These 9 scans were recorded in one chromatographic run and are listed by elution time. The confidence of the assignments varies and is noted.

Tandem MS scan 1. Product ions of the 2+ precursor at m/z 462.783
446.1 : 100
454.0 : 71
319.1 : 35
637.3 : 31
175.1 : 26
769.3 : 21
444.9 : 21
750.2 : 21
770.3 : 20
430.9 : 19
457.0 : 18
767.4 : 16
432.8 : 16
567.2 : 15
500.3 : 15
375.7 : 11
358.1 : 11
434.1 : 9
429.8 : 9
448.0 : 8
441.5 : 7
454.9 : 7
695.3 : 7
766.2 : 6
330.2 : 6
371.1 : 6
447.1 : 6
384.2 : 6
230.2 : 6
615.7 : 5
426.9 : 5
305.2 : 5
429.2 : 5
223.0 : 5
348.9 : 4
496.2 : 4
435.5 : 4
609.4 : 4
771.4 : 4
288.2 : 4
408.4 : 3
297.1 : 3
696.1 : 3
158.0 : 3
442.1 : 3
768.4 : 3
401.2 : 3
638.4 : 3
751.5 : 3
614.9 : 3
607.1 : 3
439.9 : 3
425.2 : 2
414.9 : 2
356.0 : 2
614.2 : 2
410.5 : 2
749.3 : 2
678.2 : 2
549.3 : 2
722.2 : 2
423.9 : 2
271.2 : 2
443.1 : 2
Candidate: [+229.1629]-GAAAHLR [0.85]
Matched intensity: 40%
Bonds covered: 5 of 6
Measured neutral mass: 923.551 Da
Marked peaks: [(158.0, "y1-NH3"), (175.1, "y1"), (288.2, "y2"), (319.1, "b5++"), (330.2, "a2"), (358.1, "b2"), (375.7, "b6++"), (401.2, "a3"), (425.2, "y3"), (429.2, "b3"), (454.0, "prec-H2O++"), (496.2, "y4"), (500.3, "b4"), (567.2, "y5"), (637.3, "b5"), (750.2, "b6")]

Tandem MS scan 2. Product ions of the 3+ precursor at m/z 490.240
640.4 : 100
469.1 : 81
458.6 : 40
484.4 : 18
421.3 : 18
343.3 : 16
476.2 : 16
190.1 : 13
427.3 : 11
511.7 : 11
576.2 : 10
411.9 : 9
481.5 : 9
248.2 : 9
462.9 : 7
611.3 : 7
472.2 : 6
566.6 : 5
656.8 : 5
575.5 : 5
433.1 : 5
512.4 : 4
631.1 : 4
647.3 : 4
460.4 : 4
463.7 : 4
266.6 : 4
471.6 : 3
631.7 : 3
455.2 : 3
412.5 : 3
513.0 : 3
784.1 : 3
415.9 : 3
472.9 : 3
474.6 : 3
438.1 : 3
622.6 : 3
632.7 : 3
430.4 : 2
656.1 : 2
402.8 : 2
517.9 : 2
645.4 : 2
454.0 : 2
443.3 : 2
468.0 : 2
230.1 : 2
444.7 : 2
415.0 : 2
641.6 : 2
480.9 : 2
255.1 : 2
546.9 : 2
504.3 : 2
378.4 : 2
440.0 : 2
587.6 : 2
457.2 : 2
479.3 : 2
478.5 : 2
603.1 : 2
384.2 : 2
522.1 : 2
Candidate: none found
Measured neutral mass: 1467.698 Da

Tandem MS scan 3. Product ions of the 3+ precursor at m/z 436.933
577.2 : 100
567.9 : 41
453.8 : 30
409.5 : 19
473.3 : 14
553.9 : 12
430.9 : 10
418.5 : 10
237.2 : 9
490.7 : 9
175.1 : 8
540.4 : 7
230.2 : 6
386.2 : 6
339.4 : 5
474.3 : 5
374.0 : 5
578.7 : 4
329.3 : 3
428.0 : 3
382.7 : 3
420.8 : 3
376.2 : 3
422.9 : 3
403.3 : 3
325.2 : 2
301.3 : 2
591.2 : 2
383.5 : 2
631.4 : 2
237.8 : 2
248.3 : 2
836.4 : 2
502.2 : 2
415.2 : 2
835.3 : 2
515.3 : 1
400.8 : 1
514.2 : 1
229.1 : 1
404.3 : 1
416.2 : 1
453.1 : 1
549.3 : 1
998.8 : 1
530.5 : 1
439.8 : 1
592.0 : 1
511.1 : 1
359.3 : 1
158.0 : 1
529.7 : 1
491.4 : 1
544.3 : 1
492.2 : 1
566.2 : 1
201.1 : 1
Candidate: [+229.1629]-VYGK[+229.1629]PMR [0.90]
Matched intensity: 36%
Bonds covered: 4 of 6
Organism: Paratrimastix pyriformis
Measured neutral mass: 1307.777 Da
Marked peaks: [(175.1, "y1"), (301.3, "a1"), (329.3, "b1"), (386.2, "y3-NH3"), (403.3, "y3"), (409.5, "y5++"), (430.9, "prec-H2O+++"), (453.8, "b4++"), (490.7, "y6++"), (567.9, "b6++")]

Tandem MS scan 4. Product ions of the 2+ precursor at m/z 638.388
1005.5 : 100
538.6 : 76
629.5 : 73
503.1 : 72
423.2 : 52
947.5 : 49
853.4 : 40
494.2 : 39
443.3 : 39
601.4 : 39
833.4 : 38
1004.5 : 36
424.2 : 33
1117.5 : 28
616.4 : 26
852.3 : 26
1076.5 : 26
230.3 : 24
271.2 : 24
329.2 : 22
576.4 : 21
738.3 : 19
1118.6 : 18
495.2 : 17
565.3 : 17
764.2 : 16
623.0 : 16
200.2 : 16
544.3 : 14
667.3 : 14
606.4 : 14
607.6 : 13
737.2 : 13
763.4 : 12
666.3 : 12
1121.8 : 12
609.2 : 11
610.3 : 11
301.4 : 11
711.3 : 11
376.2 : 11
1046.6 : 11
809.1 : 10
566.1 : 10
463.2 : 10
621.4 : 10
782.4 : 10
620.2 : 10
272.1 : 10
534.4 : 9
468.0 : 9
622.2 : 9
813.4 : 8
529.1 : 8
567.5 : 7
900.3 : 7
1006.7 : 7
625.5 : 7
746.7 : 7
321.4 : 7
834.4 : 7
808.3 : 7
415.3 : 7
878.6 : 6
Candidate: [+229.1629]-VNPTTASK[+229.1629] [0.45]
Measured neutral mass: 1274.761 Da
Marked peaks: [(301.4, "a1"), (329.2, "b1"), (376.2, "y1"), (415.3, "a2"), (443.3, "b2"), (463.2, "y2"), (534.4, "y3"), (629.5, "prec-H2O++"), (813.4, "b6"), (833.4, "y6"), (834.4, "y6 13C"), (900.3, "b7"), (947.5, "y7")]

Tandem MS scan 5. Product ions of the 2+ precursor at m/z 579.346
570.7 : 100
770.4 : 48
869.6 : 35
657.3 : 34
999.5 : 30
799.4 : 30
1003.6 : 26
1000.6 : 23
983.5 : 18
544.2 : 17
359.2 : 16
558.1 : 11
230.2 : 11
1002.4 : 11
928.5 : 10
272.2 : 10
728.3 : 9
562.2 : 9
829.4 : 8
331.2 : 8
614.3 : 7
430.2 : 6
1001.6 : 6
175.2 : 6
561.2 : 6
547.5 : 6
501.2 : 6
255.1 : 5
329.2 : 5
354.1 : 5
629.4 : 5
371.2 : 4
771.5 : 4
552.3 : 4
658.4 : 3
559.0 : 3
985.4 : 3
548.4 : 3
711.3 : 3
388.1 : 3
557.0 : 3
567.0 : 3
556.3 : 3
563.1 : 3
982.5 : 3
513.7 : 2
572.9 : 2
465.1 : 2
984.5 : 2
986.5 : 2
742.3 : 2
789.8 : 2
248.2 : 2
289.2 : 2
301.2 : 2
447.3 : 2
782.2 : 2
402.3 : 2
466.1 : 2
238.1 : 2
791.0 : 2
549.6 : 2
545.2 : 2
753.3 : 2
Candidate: [+229.1629]-EANLLVNR [0.98]
Matched intensity: 60%
Bonds covered: 7 of 7
Organism: Paratrimastix pyriformis
Measured neutral mass: 1156.677 Da
Marked peaks: [(175.2, "y1"), (289.2, "y2"), (331.2, "a1"), (359.2, "b1"), (371.2, "y3-NH3"), (388.1, "y3"), (402.3, "a2"), (430.2, "b2"), (501.2, "y4"), (544.2, "b3"), (545.2, "b3 13C"), (570.7, "prec-H2O++"), (614.3, "y5"), (657.3, "b4"), (658.4, "b4 13C"), (711.3, "y6-NH3"), (728.3, "y6"), (770.4, "b5"), (771.5, "b5 13C"), (799.4, "y7"), (869.6, "b6"), (983.5, "b7"), (984.5, "b7 13C")]

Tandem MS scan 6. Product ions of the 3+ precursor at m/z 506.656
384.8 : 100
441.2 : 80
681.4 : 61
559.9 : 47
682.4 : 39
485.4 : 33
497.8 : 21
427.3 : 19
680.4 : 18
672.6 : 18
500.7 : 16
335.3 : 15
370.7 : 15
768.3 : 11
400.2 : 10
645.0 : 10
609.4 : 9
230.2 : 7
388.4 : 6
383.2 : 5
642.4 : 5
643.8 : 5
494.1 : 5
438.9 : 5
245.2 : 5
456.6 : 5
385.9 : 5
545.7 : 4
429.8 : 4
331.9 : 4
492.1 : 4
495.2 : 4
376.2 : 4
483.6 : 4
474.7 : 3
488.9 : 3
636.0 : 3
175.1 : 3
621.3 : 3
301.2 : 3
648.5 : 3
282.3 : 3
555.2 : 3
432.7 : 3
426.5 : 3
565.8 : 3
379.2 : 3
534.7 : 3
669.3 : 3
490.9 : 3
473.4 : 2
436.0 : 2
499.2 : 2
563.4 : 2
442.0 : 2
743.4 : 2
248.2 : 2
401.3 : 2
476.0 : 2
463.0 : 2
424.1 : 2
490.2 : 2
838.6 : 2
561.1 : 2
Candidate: [+229.1629]-ASIFLK[+229.1629]PAGR [0.85]
Matched intensity: 21%
Bonds covered: 6 of 9
Organism: Paratrimastix pyriformis
Measured neutral mass: 1516.946 Da
Marked peaks: [(175.1, "y1"), (301.2, "b1"), (370.7, "y5-NH3++ or y5-H2O++"), (379.2, "y5++"), (388.4, "b2"), (400.2, "y4"), (401.3, "y4 13C"), (427.3, "y6-NH3++ or y6-H2O++"), (436.0, "y6++"), (473.4, "a3"), (559.9, "b6++"), (609.4, "y9++"), (648.5, "b4"), (672.6, "b9++")]

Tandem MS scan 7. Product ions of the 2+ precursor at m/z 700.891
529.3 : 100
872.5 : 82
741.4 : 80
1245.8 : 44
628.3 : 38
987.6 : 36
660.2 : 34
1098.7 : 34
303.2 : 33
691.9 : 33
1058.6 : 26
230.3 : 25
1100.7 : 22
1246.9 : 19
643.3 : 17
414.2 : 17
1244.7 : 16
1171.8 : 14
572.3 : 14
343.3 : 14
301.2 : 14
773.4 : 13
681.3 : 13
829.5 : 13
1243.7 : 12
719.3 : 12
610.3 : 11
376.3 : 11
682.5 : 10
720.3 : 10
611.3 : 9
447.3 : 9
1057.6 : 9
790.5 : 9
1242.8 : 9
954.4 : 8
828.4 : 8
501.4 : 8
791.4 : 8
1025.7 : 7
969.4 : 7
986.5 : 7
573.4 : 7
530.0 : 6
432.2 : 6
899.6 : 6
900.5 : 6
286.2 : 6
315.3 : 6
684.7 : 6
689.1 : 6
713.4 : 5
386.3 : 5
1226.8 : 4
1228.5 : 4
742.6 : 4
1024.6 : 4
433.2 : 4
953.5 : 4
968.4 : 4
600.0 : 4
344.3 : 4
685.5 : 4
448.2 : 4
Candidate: [+229.1629]-ALDVIPMEQR [0.98]
Matched intensity: 59%
Bonds covered: 8 of 9
Organism: Paratrimastix pyriformis
Measured neutral mass: 1399.767 Da
Marked peaks: [(286.2, "y2-NH3"), (301.2, "b1"), (303.2, "y2"), (386.3, "a2"), (414.2, "b2"), (432.2, "y3"), (501.4, "a3"), (529.3, "b3"), (610.3, "b4-H2O"), (628.3, "b4"), (643.3, "y5-NH3"), (660.2, "y5"), (691.9, "prec-H2O++"), (713.4, "a5"), (741.4, "b5"), (742.6, "b5 13C"), (773.4, "y6"), (872.5, "y7"), (987.6, "y8"), (1098.7, "b8"), (1100.7, "y9"), (1226.8, "b9")]

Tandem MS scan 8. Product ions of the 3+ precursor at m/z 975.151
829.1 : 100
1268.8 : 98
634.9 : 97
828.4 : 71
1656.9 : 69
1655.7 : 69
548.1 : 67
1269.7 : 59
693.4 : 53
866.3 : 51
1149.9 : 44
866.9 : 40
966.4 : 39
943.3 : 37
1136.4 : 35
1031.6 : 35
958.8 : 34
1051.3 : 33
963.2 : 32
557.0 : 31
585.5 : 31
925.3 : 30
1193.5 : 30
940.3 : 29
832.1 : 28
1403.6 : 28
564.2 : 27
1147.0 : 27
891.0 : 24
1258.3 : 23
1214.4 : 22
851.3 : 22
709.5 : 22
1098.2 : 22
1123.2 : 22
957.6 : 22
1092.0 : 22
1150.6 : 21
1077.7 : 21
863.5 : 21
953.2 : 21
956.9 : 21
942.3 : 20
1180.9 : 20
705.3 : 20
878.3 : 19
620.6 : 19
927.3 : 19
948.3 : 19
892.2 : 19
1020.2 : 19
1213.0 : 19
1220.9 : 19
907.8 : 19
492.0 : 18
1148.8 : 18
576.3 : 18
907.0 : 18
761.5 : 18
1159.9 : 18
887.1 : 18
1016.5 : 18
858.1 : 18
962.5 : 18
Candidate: no reliable match
Measured neutral mass: 2922.431 Da

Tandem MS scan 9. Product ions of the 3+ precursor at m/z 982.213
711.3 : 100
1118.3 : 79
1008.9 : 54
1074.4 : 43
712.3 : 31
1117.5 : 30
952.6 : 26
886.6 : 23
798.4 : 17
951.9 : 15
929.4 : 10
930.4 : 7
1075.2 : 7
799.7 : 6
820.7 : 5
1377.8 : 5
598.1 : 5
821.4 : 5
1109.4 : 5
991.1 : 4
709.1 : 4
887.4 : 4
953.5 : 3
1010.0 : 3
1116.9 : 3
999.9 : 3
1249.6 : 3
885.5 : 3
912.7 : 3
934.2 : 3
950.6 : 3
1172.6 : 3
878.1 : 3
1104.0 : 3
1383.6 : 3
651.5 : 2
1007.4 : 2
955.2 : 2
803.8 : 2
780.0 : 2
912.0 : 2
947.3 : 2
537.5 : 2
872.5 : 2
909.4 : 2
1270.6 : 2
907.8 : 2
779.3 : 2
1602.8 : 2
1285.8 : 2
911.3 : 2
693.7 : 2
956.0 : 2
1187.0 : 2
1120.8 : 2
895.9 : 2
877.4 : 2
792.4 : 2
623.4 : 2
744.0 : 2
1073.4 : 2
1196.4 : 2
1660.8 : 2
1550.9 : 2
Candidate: [+229.1629]-SLPAPPPDVAAVAAATMILMSPPSGVVR [0.60]
Measured neutral mass: 2943.617 Da
Marked peaks: [(598.1, "b4"), (711.3, "y7"), (712.3, "y7 13C"), (779.3, "b15++"), (792.4, "b6"), (798.4, "y8"), (929.4, "y9"), (930.4, "y9 13C"), (951.9, "b18++"), (1008.9, "b19++"), (1074.4, "b20++"), (1117.5, "b21++")]

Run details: The sample originates from Paratrimastix pyriformis. Proteolytic enzyme: trypsin. Data were collected with CID fragmentation on Orbitrap Fusion. Expect fragment mass errors of up to 0.5 m/z.